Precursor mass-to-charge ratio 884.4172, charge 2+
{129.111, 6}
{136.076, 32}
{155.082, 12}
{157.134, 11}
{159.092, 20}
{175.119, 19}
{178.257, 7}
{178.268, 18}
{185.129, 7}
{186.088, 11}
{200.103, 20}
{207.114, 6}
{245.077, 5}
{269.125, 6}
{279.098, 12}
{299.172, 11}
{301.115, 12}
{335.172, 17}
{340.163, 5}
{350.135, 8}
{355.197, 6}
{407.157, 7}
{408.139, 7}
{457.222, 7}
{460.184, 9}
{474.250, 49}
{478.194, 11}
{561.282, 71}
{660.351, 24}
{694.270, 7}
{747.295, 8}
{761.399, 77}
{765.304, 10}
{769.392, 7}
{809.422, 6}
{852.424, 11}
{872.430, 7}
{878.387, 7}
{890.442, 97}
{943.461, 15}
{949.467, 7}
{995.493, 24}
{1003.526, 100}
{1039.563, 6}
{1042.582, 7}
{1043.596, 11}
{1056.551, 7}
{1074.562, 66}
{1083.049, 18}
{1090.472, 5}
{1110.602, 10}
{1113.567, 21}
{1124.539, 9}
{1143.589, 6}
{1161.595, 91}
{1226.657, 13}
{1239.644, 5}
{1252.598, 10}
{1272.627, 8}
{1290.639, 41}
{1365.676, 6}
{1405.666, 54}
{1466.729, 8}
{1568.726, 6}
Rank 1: AGAYDESALETVSPAMR
Estimated probability: 99%
Formula: C74H118N20O28S | Calculated monoisotopic mass: 1766.8145 Da | Intensity explained: 74% | Cleavages seen: 12 of 16 | Protein match: Probable chemotaxis protein methyltransferase (cheRch1, Q2KCH9) | Organism: Rhizobium etli
Fragment ions:
{129.111, 6} = n/a
{136.076, 32} = imm(Y)
{155.082, 12} = n/a
{157.134, 11} = int(AL-CO)
{159.092, 20} = n/a
{175.119, 19} = y1
{178.257, 7} = n/a
{178.268, 18} = n/a
{185.129, 7} = int(AL)
{186.088, 11} = n/a
{200.103, 20} = b3
{207.114, 6} = n/a
{245.077, 5} = int(DE)
{269.125, 6} = n/a
{279.098, 12} = int(YD)
{299.172, 11} = n/a
{301.115, 12} = n/a
{335.172, 17} = n/a
{340.163, 5} = n/a
{350.135, 8} = int(AYD)
{355.197, 6} = int(VSPA)
{407.157, 7} = int(GAYD)
{408.139, 7} = int(YDE)
{457.222, 7} = y4-NH3
{460.184, 9} = b5-H2O
{474.250, 49} = y4
{478.194, 11} = b5
{561.282, 71} = y5
{660.351, 24} = y6
{694.270, 7} = b7
{747.295, 8} = b8-H2O
{761.399, 77} = y7
{765.304, 10} = b8
{769.392, 7} = n/a
{809.422, 6} = n/a
{852.424, 11} = n/a
{872.430, 7} = y8-H2O
{878.387, 7} = b9
{890.442, 97} = y8
{943.461, 15} = n/a
{949.467, 7} = n/a
{995.493, 24} = n/a
{1003.526, 100} = y9
{1039.563, 6} = n/a
{1042.582, 7} = n/a
{1043.596, 11} = n/a
{1056.551, 7} = y10-H2O
{1074.562, 66} = y10
{1083.049, 18} = n/a
{1090.472, 5} = b11-H2O
{1110.602, 10} = n/a
{1113.567, 21} = n/a
{1124.539, 9} = n/a
{1143.589, 6} = y11-H2O
{1161.595, 91} = y11
{1226.657, 13} = n/a
{1239.644, 5} = n/a
{1252.598, 10} = n/a
{1272.627, 8} = y12-H2O
{1290.639, 41} = y12
{1365.676, 6} = n/a
{1405.666, 54} = y13
{1466.729, 8} = n/a
{1568.726, 6} = y14

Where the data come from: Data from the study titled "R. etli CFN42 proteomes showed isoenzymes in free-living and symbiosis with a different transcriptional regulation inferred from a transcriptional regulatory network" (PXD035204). Sampled organism(s): Rhizobium etli CFN 42. Experimental condition: strain: CFN42; material: free-living cells; setting: free-living culture; time: 6 h growth; medium: minimal medium with ammonium chloride and succinate. The proteins were cleaved with trypsin. Instrument: LTQ (fragmentation by HCD).